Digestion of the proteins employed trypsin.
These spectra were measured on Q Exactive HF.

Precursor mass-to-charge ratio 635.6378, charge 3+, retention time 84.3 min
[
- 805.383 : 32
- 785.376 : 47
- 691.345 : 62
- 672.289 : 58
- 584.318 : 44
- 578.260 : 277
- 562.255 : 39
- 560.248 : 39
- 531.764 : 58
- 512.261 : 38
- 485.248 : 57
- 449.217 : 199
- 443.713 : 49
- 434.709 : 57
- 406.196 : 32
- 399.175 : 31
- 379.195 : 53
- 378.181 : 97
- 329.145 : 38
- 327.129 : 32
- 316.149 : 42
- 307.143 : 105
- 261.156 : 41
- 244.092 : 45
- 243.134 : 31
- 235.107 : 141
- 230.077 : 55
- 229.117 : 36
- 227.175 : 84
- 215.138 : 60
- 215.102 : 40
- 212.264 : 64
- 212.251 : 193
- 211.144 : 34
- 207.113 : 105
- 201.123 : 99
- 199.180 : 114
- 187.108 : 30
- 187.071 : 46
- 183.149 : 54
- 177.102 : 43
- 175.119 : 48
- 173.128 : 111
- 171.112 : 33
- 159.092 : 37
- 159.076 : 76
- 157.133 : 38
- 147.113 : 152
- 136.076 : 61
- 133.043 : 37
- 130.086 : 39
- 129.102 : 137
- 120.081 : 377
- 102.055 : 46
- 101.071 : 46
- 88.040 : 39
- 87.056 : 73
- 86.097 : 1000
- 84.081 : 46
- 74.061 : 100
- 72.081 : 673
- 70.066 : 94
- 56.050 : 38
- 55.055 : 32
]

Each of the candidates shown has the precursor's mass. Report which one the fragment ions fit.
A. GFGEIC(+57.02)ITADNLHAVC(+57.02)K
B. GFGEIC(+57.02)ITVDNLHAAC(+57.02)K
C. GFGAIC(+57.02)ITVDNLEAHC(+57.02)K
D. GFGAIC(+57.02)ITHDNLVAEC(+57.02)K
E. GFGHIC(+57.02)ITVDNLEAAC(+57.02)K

E, sequence GFGHIC(+57.02)ITVDNLEAAC(+57.02)K. b and y ions that find a matching peak: 3 for A, 5 for B, 3 for C, 3 for D and 13 for E.

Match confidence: firm
Annotated peaks: 72.081 (V immonium), 74.061 (y1++), 84.081 (K-NH3 immonium), 86.097 (L/I immonium), 87.056 (N immonium), 88.040 (D immonium), 102.055 (E immonium), 120.081 (F immonium), 129.102 (y1-H2O), 130.086 (y1-NH3), 133.043 (C(cam) immonium), 147.113 (y1), 173.128 (int. TV-CO), 177.102 (a2), 187.108 (int. VD-CO), 201.123 (int. TV), 215.102 (int. VD), 215.138 (int. IT), 230.077 (int. DN), 243.134 (int. LE), 307.143 (y2), 316.149 (int. TVD), 329.145 (int. VDN), 378.181 (y3), 399.175 (b4), 434.709 (b8-H2O++), 443.713 (b8++), 449.217 (y4), 512.261 (b5), 560.248 (y5-H2O), 578.260 (y5), 672.289 (b6), 691.345 (y6), 785.376 (b7), 805.383 (y7)